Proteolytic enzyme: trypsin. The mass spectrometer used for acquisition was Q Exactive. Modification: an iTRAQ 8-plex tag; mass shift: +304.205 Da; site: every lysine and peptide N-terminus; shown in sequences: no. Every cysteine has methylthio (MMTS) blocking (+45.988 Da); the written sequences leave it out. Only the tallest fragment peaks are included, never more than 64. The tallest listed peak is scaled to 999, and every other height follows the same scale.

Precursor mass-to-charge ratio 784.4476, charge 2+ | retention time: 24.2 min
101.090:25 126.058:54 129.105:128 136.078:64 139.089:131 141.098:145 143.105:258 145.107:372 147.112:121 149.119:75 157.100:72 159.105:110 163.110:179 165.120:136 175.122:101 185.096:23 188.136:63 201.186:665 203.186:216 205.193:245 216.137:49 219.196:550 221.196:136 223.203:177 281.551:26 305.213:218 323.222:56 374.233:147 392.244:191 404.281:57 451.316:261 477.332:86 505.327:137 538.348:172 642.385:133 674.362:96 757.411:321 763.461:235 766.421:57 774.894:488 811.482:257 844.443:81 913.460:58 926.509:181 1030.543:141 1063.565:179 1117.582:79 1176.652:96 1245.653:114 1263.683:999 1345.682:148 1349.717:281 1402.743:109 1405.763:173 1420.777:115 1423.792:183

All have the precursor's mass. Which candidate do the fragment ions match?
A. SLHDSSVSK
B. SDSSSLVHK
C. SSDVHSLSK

The answer is SLHDSSVSK, option A.

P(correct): 99%
Peak identities:
| m/z | ion |
|---|---|
| 757.41 | b4 |
| 451.32 | y1 |
| 811.48 | y5 |
| 305.21 | tag ion |
| 392.24 | b1 |
| 926.51 | y6 |
| 1063.57 | y7 |
| 538.35 | y2 |
| 1030.54 | b7 |
| 505.33 | b2 |
| 642.39 | b3 |
| 1176.65 | y8 |
| 477.33 | a2 |
| 844.44 | b5 |
| 1117.58 | b8 |
| 913.46 | b6-H2O |